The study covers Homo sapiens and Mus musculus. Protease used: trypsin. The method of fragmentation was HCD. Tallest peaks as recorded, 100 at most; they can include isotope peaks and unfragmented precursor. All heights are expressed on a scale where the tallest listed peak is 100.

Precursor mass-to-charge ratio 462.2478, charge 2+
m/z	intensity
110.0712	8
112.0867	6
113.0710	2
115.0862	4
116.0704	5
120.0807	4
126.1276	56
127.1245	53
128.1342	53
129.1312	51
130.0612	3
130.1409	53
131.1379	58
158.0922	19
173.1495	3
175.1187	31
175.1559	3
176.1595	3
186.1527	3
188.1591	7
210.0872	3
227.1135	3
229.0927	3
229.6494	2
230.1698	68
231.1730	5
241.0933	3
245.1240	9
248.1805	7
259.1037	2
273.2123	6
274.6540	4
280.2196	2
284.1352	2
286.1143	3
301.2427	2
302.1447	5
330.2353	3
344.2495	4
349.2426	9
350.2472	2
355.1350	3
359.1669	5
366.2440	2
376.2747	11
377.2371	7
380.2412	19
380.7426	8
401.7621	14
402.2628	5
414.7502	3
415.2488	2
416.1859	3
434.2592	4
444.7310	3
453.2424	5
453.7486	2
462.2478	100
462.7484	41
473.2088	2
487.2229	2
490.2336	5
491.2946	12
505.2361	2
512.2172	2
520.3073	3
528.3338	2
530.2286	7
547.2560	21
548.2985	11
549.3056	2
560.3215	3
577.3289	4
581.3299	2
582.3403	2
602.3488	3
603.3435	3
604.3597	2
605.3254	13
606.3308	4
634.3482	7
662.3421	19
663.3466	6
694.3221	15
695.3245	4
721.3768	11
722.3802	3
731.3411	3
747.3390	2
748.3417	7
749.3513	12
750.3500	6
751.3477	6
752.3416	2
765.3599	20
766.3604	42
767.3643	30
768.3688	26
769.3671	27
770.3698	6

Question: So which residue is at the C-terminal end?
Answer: R (arginine).

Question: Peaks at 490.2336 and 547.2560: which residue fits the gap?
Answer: Taking the difference yields 57.0224, in agreement with glycine (G), residue mass 57.0215.

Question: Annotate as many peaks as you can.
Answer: 112.0867 [imm(R-NH3)] | 120.0807 [imm(F)] | 126.1276 [tag reporter] | 127.1245 [tag reporter] | 128.1342 [tag reporter] | 129.1312 [tag reporter] | 130.1409 [tag reporter] | 131.1379 [tag reporter] | 158.0922 [y1-NH3] | 175.1187 [y1] | 229.0927 [GGGG internal] | 230.1698 [tag ion] | 231.1730 [tag ion M+1] | 245.1240 [y2-NH3] | 259.1037 [GGGS internal] | 302.1447 [y3-NH3] | 349.2426 [a1] | 350.2472 [a1 M+1] | 359.1669 [y4-NH3] | 377.2371 [b1] | 416.1859 [y5-NH3] | 434.2592 [b2] | 453.2424 [parent-H2O^2] | 453.7486 [parent-H2O^2 M+1] | 462.2478 [parent^2] | 462.7484 [parent^2 M+1] | 473.2088 [y6-NH3] | 490.2336 [y6] | 520.3073 [a4] | 530.2286 [y7-NH3] | 547.2560 [y7] | 548.2985 [b4] | 549.3056 [b4 M+1] | 577.3289 [a5] | 605.3254 [b5] | 606.3308 [b5 M+1] | 634.3482 [a6] | 662.3421 [b6] | 663.3466 [b6 M+1]

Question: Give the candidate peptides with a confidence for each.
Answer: [TMT6plex]-FGGGGGSR 0.99

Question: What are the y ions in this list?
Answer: y1, y6 and y7.

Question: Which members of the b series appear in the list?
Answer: b1, b2, b4, b5 and b6.